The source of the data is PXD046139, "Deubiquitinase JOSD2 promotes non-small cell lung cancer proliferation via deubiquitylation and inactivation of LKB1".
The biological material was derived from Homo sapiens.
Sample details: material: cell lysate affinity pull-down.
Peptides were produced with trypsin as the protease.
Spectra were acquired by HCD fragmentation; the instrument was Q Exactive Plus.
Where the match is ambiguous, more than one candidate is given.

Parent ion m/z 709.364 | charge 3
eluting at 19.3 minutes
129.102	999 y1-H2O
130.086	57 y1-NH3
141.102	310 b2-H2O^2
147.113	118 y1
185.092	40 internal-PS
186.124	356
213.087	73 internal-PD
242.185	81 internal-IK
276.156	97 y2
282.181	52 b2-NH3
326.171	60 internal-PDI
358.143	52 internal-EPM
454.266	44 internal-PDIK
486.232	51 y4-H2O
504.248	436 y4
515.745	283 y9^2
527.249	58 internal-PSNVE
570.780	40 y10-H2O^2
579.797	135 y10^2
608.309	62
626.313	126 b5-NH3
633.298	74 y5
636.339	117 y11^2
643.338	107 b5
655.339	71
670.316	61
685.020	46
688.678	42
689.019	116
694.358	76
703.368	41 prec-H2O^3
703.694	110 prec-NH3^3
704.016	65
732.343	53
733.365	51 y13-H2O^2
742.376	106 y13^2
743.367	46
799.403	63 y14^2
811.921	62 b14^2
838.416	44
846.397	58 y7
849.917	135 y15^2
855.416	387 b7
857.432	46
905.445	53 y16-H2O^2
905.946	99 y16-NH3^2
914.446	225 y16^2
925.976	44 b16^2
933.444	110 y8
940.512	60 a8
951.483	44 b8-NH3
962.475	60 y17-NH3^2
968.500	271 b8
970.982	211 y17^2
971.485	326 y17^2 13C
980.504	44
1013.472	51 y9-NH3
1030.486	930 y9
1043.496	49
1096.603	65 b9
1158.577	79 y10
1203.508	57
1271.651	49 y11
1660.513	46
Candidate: K(cam)LETNPDIKPSNVEPMEK, 60% / (cam)-KLETNPDIKPSNVEPMEK, 30%
The doubt is over which residue is modified.
From protein: Guanine nucleotide-binding protein-like 3 (GNL3, Q9BVP2)
Measured neutral mass: 2125.070 Da